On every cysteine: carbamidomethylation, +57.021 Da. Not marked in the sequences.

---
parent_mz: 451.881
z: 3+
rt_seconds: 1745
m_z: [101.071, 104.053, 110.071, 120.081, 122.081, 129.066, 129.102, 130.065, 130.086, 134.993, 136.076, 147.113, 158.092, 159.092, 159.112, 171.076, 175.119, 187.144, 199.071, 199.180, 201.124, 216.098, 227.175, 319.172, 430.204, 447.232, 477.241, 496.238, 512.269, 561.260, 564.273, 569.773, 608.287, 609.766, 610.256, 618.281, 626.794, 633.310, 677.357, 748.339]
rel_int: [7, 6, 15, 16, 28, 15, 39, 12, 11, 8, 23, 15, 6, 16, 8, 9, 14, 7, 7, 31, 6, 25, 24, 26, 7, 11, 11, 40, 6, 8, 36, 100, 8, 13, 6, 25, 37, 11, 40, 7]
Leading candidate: TNFSRDWQSGR 99%
Molecular formula: C57H84N20O19; Intensity explained: 49%; Cleavages seen: 8 of 10; Source protein: Filamin-A (FLNA, P21333); Location: 186-196; Protein's organism: Homo sapiens
Marked peaks: y1 +R at 175.119; y3 +SG at 319.172; y4 +Q at 447.232; y5 +W at 633.310; y6 +D at 748.339; y8^2 +SR at 496.238; y9^2 +F at 569.773; y10^2 +N at 626.794; b2 +TN at 216.098; y1-NH3 at 158.092; y4-NH3 at 430.204; y9-NH3^2 at 561.260; y10-NH3^2 at 618.281; b2-NH3 at 199.071; imm. Q at 101.071; imm. F at 120.081; imm. W at 159.092

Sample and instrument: Sample organism: Homo sapiens. Recorded for this sample: run type: fraction series; material: ureter tissue; clinical group: healthy; extract: whole tissue protein extract, OFFGel isoelectric focusing prefractionation, tryptic digest; method: Q Exactive, 120 min reversed-phase gradient, DDA; fraction: OFFGel fraction 7. Fragmentation was done with HCD.